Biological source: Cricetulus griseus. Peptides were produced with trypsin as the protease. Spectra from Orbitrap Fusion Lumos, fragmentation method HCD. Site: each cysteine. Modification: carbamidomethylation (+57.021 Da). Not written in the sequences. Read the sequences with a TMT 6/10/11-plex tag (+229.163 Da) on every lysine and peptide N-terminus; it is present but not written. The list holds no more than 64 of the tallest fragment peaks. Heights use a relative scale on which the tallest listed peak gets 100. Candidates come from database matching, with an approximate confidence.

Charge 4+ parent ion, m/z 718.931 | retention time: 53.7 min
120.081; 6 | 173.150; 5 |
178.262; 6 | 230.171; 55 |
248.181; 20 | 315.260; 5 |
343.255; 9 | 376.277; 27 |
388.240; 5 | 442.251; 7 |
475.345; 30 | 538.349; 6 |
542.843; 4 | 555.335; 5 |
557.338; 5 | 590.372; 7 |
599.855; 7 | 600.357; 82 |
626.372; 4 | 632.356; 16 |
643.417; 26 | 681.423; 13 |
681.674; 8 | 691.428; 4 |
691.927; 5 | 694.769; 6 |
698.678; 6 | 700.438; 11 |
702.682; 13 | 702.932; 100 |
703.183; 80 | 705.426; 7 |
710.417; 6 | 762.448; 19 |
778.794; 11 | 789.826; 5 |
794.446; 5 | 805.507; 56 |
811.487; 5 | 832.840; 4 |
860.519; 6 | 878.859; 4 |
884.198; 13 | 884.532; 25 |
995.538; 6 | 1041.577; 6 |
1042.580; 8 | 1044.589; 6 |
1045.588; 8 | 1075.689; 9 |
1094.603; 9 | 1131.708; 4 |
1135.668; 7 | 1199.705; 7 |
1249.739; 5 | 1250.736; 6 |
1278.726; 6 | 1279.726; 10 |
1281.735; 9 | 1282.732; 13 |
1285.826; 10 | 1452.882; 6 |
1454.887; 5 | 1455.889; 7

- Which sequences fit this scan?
  M[Oxidation]EIATKDPLNPIKQDVK
Chance of being right: 99%

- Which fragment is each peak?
  376.277 y1, 475.345 y2, 590.372 y3, 1075.689 y5, 538.349 y5^2, 1285.826 y7, 643.417 y7^2, 700.438 y8^2, 805.507 y10^2, 694.769 y12^3, 789.826 y15^3, 832.840 y16^3, 632.356 b7^2, 794.446 b10^2, 691.428 y8-H2O^2, 691.927 y8-NH3^2, 442.251 b2-CH4SO, 555.335 b3-CH4SO, 626.372 b4-CH4SO, 1199.705 b7-CH4SO, 702.932 prec-CH4SO^4, 811.487 int. PIKQD, 230.171 tag ion, 703.183 prec-CH4SO^4 13C

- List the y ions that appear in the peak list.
  y1, y2, y3, y5, y7, y8, y10, y12, y15 and y16.

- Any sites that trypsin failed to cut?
  Missed after K6 and K13; count 2.

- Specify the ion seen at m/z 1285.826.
  The peak at m/z 1285.826 is the ion y7, which here means the last 7 residues (PIKQDVK), charge 1+.

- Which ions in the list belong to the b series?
  b7 and b10.